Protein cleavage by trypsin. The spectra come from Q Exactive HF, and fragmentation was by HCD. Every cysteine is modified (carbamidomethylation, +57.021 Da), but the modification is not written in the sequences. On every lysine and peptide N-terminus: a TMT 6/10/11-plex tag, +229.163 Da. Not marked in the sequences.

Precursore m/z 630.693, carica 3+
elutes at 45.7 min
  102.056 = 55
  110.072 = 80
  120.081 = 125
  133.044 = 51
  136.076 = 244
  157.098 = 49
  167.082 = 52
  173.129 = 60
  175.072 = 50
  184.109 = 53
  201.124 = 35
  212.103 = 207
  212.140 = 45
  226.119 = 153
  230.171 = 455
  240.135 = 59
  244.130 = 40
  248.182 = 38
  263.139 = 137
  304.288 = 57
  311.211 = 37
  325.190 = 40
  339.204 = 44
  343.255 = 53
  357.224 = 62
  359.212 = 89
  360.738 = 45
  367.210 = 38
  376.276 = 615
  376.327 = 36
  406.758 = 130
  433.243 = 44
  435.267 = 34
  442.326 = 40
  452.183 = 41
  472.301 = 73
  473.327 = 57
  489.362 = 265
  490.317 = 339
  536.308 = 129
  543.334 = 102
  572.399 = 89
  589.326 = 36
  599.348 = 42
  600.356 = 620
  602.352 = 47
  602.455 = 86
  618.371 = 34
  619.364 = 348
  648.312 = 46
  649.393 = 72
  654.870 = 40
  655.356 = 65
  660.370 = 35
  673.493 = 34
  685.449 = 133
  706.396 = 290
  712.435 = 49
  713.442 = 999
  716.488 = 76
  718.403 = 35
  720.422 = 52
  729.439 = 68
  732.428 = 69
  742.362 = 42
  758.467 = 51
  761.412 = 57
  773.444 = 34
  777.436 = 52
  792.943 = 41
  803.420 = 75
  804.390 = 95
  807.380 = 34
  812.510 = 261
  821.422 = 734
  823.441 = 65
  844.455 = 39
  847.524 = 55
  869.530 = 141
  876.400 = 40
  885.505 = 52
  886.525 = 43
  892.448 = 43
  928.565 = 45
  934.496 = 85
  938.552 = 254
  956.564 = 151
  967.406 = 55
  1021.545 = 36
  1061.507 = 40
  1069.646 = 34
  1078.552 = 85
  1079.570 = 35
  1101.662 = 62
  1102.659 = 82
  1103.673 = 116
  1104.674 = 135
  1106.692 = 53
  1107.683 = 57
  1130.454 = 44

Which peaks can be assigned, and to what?
102.056 = E immonium, 157.098 = internal VG, 173.129 = internal SL-CO, 201.124 = internal SL, 226.119 = internal VGS-H2O, 230.171 = cleaved tag, 244.130 = internal VGS, 359.212 = b1, 376.276 = y1, 472.301 = b2, 490.317 = y2, 543.334 = b3, 600.356 = b4, 619.364 = y3, 685.449 = a5, 706.396 = y4, 713.442 = b5, 803.420 = y5-H2O, 804.390 = y5-NH3, 812.510 = b6, 821.422 = y5, 869.530 = b7, 928.565 = a8, 934.496 = y6, 938.552 = b8-H2O, 956.564 = b8, 1021.545 = y7, 1069.646 = b9, 1078.552 = y8

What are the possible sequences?
ELAGIVGSLN(+0.98)SENK, probability 99%

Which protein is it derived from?
THUMP domain containing 1 (AABR07005588.1, A0ABK0LET2), residues 216 to 229; the same sequence is also encoded elsewhere (other genes: 1).

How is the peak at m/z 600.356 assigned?
For m/z 600.356, the assignment is b4: the first 4 residues (ELAG), charge 1+.